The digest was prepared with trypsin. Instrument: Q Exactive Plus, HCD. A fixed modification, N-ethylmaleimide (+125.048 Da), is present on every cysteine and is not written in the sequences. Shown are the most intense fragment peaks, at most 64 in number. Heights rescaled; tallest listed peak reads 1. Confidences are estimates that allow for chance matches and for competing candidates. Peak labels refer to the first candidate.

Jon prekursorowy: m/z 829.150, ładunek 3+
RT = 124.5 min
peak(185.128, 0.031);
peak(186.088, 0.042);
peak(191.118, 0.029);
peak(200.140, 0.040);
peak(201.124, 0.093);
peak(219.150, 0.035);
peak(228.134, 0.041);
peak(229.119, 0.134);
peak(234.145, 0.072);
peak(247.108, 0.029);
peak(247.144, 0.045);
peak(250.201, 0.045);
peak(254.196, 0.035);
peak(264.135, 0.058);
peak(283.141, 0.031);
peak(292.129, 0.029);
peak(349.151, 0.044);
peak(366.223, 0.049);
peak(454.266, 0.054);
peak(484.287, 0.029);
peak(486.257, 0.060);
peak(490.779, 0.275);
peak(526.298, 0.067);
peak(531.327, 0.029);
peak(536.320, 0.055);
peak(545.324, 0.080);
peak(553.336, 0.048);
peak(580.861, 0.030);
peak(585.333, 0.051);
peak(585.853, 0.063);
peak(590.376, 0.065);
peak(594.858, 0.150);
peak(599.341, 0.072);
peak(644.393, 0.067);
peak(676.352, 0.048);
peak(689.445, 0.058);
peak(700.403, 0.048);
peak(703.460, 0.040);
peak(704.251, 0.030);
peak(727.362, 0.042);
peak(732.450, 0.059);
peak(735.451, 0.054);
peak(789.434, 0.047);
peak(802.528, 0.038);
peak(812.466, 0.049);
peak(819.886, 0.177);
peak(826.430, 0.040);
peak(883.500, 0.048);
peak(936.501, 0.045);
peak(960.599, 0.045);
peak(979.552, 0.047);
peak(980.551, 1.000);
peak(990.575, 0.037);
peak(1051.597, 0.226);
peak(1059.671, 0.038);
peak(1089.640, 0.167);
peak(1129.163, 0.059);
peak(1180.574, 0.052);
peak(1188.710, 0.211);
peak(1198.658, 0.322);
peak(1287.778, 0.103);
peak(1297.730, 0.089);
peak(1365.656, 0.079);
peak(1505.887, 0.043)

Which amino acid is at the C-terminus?
Lysine, K.

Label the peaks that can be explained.
- y2, 254.196
- y4, 484.287
- y5, 585.333
- y7, 812.466
- y8, 883.500
- y9, 980.551
- y9^2+, 490.779
- y10, 1051.597
- y10^2+, 526.298
- y11, 1198.658
- y12, 1297.730
- y22^2+, 1129.163
- b2, 229.119
- b5, 486.257
- b6, 599.341
- b7, 735.451
- b10, 990.575
- b11, 1089.640
- b11^2+, 545.324
- b12, 1188.710
- b12^2+, 594.858
- b13, 1287.778
- b13^2+, 644.393
- b15, 1505.887
- b11-H2O^2+, 536.320
- b12-H2O^2+, 585.853
- a2, 201.124
- internal AN, 186.088
- internal NI-CO, 200.140
- internal VF-CO, 219.150
- internal NI, 228.134
- internal VF, 247.144
- internal LK[Label:13C(6)15N(2)], 250.201
- internal PAN, 283.141
- internal PGTVV, 454.266
- internal PGTVVV, 553.336

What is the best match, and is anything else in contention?
VETGVLK[Label:13C(6)15N(2)]PGTVVVFAPANITTEVK[Label:13C(6)15N(2)], high